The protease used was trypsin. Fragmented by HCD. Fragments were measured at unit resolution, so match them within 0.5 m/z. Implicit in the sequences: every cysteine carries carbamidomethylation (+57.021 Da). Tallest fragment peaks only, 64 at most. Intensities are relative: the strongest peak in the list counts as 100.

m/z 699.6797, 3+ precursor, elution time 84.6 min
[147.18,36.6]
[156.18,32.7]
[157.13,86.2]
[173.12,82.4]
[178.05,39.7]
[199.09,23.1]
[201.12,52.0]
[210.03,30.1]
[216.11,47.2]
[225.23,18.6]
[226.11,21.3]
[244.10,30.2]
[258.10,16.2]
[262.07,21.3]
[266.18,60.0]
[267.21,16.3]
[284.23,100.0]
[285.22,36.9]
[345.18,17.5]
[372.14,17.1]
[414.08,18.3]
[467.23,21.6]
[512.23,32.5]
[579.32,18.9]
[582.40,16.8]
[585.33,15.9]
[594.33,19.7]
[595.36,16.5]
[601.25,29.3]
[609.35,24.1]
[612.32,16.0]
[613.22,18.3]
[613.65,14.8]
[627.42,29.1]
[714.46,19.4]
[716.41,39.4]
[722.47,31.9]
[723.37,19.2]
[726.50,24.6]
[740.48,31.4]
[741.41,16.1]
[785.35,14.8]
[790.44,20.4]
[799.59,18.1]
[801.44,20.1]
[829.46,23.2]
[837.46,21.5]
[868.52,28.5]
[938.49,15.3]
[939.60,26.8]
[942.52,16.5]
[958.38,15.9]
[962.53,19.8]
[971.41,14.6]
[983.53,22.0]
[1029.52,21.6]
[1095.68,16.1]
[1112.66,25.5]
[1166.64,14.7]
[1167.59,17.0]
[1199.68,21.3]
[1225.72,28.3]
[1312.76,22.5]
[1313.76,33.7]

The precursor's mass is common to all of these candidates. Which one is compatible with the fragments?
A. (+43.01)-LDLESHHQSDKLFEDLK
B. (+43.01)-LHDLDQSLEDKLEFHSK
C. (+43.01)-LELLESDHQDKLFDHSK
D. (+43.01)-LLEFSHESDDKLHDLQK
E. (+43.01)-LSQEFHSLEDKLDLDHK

Answer E: (+43.01)-LSQEFHSLEDKLDLDHK. Matched ions (b and y): 6 for A, 5 for B, 7 for C, 3 for D and 16 for E.

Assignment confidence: highly likely, 90%
Peak assignments:
y(1)	147.18
y(2)	284.23
y(4)	512.23
y(5)	627.42
y(6)	740.48
y(7)	868.52
y(8)	983.53
y(9)	1112.66
y(10)	1225.72
y(10)++	613.65
y(11)	1312.76
y(16)++	971.41
b(1)	157.13
b(2)	244.10
b(3)	372.14
b(6)	785.35
y(2)-H2O	266.18
y(5)-H2O	609.35
y(6)-H2O	722.47
b(2)-H2O	226.11
a(2)	216.11
y(6)-H2O M+1	723.37
y(6) M+1	741.41